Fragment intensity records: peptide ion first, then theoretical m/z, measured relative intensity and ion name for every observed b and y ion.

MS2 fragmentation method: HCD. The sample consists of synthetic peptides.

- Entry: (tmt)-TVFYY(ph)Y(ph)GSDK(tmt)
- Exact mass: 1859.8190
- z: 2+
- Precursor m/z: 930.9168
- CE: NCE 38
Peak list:
pic 331.218 / 86 <b1>
pic 376.276 / 100 <y1>
pic 430.286 / 84 <b2>
pic 491.303 / 14 <y2>
pic 577.355 / 52 <b3>
pic 578.335 / 17 <y3>
pic 635.356 / 22 <y4>
pic 642.743 / 1 <y7²⁺>
pic 740.418 / 23 <b4>
pic 878.386 / 10 <y5>
pic 983.448 / 9 <b5>
pic 1121.416 / 5 <y6>
pic 1226.477 / 2 <b6>
pic 1284.479 / 5 <y7>
pic 1431.547 / 7 <y8>
pic 1485.558 / 4 <b9>
pic 1530.616 / 2 <y9>
END

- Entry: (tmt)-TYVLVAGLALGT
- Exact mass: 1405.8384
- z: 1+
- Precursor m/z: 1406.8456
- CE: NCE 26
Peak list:
pic 331.218 / 2 <b1>
pic 494.281 / 4 <b2>
pic 593.350 / 16 <b3>
pic 706.434 / 30 <b4>
pic 805.502 / 64 <b5>
pic 876.539 / 55 <b6>
pic 933.561 / 37 <b7>
pic 1046.645 / 73 <b8>
pic 1117.682 / 100 <b9>
pic 1230.766 / 79 <b10>
pic 1287.787 / 32 <b11>
END

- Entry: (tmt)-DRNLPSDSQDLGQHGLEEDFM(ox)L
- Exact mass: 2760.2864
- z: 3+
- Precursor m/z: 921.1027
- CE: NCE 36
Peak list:
pic 132.102 / 6 <y1>
pic 279.137 / 21 <y2>
pic 308.174 / 10 <b3²⁺>
pic 345.197 / 10 <b1>
pic 514.272 / 63 <b7²⁺>
pic 615.341 / 7 <b3>
pic 621.817 / 7 <b9²⁺>
pic 679.331 / 100 <b10²⁺>
pic 728.425 / 9 <b4>
pic 735.873 / 20 <b11²⁺>
pic 764.384 / 23 <b12²⁺>
pic 828.413 / 70 <b13²⁺>
pic 896.942 / 10 <b14²⁺>
pic 925.453 / 15 <b15²⁺>
pic 1027.537 / 26 <b7>
pic 1046.516 / 6 <b17²⁺>
pic 1168.551 / 21 <b19²⁺>
pic 1357.655 / 15 <b10>
END

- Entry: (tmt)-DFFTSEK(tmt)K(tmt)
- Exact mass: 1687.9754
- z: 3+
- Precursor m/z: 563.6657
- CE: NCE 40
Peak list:
pic 345.197 / 100 <b1>
pic 367.270 / 25 <y2²⁺>
pic 376.276 / 48 <y1>
pic 431.792 / 5 <y3²⁺>
pic 475.308 / 20 <y4²⁺>
pic 492.266 / 51 <b2>
pic 525.832 / 29 <y5²⁺>
pic 599.366 / 33 <y6²⁺>
pic 639.334 / 39 <b3>
pic 657.361 / 12 <b7²⁺>
pic 672.900 / 55 <y7²⁺>
pic 733.534 / 8 <y2>
pic 740.382 / 23 <b4>
pic 827.414 / 16 <b5>
pic 862.576 / 5 <y3>
pic 949.608 / 16 <y4>
pic 956.456 / 26 <b6>
pic 1050.656 / 17 <y5>
pic 1197.724 / 4 <y6>
pic 1313.714 / 2 <b7>
END

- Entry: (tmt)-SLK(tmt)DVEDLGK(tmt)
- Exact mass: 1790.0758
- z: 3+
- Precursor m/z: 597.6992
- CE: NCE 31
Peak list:
pic 317.202 / 4 <b1>
pic 376.276 / 10 <y1>
pic 394.276 / 6 <b3²⁺>
pic 430.286 / 3 <b2>
pic 433.297 / 18 <y2>
pic 451.789 / 100 <b4²⁺>
pic 501.323 / 21 <b5²⁺>
pic 546.381 / 46 <y3>
pic 565.845 / 25 <b6²⁺>
pic 623.358 / 94 <b7²⁺>
pic 661.408 / 15 <y4>
pic 679.900 / 13 <b8²⁺>
pic 681.406 / 5 <y8²⁺>
pic 708.411 / 5 <b9²⁺>
pic 737.948 / 8 <y9²⁺>
pic 790.451 / 16 <y5>
pic 889.519 / 37 <y6>
pic 902.571 / 2 <b4>
pic 1004.546 / 5 <y7>
pic 1245.709 / 3 <b7>
END

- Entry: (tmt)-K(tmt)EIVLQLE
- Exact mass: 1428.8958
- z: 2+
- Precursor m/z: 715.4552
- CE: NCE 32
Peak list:
pic 148.060 / 6 <y1>
pic 261.145 / 9 <y2>
pic 389.203 / 2 <y3>
pic 464.815 / 44 <b4²⁺>
pic 521.357 / 48 <b5²⁺>
pic 585.387 / 100 <b6²⁺>
pic 587.428 / 2 <b1>
pic 641.929 / 20 <b7²⁺>
pic 716.471 / 4 <b2>
pic 829.555 / 4 <b3>
pic 928.623 / 7 <b4>
pic 1041.707 / 7 <b5>
pic 1169.766 / 3 <b6>
END

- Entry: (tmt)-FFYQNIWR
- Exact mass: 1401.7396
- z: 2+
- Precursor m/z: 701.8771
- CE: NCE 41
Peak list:
pic 175.119 / 100 <y1>
pic 361.198 / 24 <y2>
pic 377.239 / 67 <b1>
pic 474.282 / 12 <y3>
pic 524.307 / 94 <b2>
pic 588.325 / 18 <y4>
pic 687.370 / 71 <b3>
pic 716.384 / 6 <y5>
pic 815.429 / 65 <b4>
pic 879.447 / 18 <y6>
pic 929.472 / 73 <b5>
pic 1026.516 / 31 <y7>
pic 1042.556 / 9 <b6>
pic 1228.635 / 13 <b7>
END

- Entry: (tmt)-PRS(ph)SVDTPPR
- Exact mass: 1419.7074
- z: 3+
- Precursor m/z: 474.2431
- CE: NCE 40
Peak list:
pic 175.119 / 53 <y1>
pic 185.116 / 3 <y3²⁺>
pic 242.166 / 28 <b2²⁺>
pic 272.172 / 13 <y2>
pic 325.665 / 7 <b3²⁺>
pic 369.224 / 44 <y3>
pic 470.272 / 100 <y4>
pic 476.229 / 24 <b6²⁺>
pic 585.299 / 26 <y5>
pic 684.367 / 4 <y6>
pic 771.400 / 8 <y7>
END

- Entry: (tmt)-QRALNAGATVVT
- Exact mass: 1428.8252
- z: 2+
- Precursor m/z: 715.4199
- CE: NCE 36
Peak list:
pic 120.066 / 3 <y1>
pic 219.134 / 10 <y2>
pic 442.269 / 3 <b6²⁺>
pic 470.780 / 13 <b7²⁺>
pic 506.298 / 37 <b8²⁺>
pic 514.330 / 1 <b2>
pic 556.822 / 100 <b9²⁺>
pic 606.357 / 31 <b10²⁺>
pic 655.891 / 8 <b11²⁺>
pic 940.553 / 2 <b7>
pic 1011.590 / 3 <b8>
pic 1112.637 / 7 <b9>
pic 1211.706 / 3 <b10>
END

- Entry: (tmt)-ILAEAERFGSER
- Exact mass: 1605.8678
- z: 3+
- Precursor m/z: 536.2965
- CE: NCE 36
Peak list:
pic 175.119 / 100 <y1>
pic 298.145 / 4 <y5²⁺>
pic 304.162 / 4 <y2>
pic 343.254 / 37 <b1>
pic 376.196 / 43 <y6²⁺>
pic 391.194 / 7 <y3>
pic 440.717 / 3 <y7²⁺>
pic 448.215 / 42 <y4>
pic 456.338 / 41 <b2>
pic 476.236 / 95 <y8²⁺>
pic 506.803 / 25 <b7²⁺>
pic 527.375 / 57 <b3>
pic 540.757 / 4 <y9²⁺>
pic 576.276 / 15 <y10²⁺>
pic 580.337 / 4 <b8²⁺>
pic 595.283 / 62 <y5>
pic 608.848 / 11 <b9²⁺>
pic 632.818 / 46 <y11²⁺>
pic 652.364 / 22 <b10²⁺>
pic 656.418 / 84 <b4>
pic 716.885 / 62 <b11²⁺>
pic 727.455 / 21 <b5>
pic 751.385 / 2 <y6>
pic 856.498 / 18 <b6>
pic 951.464 / 1 <y8>
pic 1151.544 / 2 <y10>
END

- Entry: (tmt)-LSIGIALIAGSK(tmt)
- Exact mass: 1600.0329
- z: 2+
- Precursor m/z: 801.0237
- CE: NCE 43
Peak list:
pic 343.254 / 94 <b1>
pic 376.276 / 77 <y1>
pic 430.286 / 100 <b2>
pic 463.308 / 26 <y2>
pic 520.329 / 63 <y3>
pic 543.370 / 31 <b3>
pic 591.366 / 76 <y4>
pic 600.392 / 92 <b4>
pic 704.450 / 44 <y5>
pic 713.476 / 59 <b5>
pic 784.513 / 86 <b6>
pic 817.534 / 24 <y6>
pic 888.572 / 32 <y7>
pic 897.597 / 43 <b7>
pic 1001.656 / 6 <y8>
pic 1010.681 / 14 <b8>
pic 1058.677 / 21 <y9>
pic 1081.718 / 6 <b9>
END

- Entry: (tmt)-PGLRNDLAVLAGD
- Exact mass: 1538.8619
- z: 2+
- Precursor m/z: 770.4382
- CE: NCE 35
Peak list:
pic 134.045 / 5 <y1>
pic 191.066 / 11 <y2>
pic 262.103 / 9 <y3>
pic 327.223 / 2 <b1>
pic 375.187 / 5 <y4>
pic 384.244 / 2 <b2>
pic 441.753 / 43 <b6²⁺>
pic 497.328 / 2 <b3>
pic 498.295 / 16 <b7²⁺>
pic 533.814 / 66 <b8²⁺>
pic 583.348 / 100 <b9²⁺>
pic 639.890 / 78 <b10²⁺>
pic 653.430 / 2 <b4>
pic 675.409 / 40 <b11²⁺>
pic 703.919 / 14 <b12²⁺>
pic 882.500 / 7 <b6>
pic 995.584 / 3 <b7>
pic 1066.621 / 15 <b8>
pic 1165.689 / 18 <b9>
pic 1213.654 / 1 <y12>
pic 1278.773 / 5 <b10>
END

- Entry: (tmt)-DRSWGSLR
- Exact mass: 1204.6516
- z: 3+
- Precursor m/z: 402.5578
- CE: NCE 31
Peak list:
pic 175.119 / 60 <y1>
pic 188.121 / 3 <y3²⁺>
pic 216.632 / 1 <y4²⁺>
pic 251.153 / 35 <b2²⁺>
pic 288.203 / 9 <y2>
pic 294.669 / 9 <b3²⁺>
pic 309.672 / 1 <y5²⁺>
pic 345.197 / 18 <b1>
pic 375.235 / 18 <y3>
pic 387.708 / 2 <b4²⁺>
pic 416.219 / 11 <b5²⁺>
pic 431.238 / 30 <y7²⁺>
pic 432.257 / 100 <y4>
pic 459.735 / 50 <b6²⁺>
pic 516.277 / 26 <b7²⁺>
pic 588.330 / 1 <b3>
pic 618.336 / 23 <y5>
pic 705.368 / 19 <y6>
pic 831.431 / 1 <b5>
pic 918.463 / 5 <b6>
END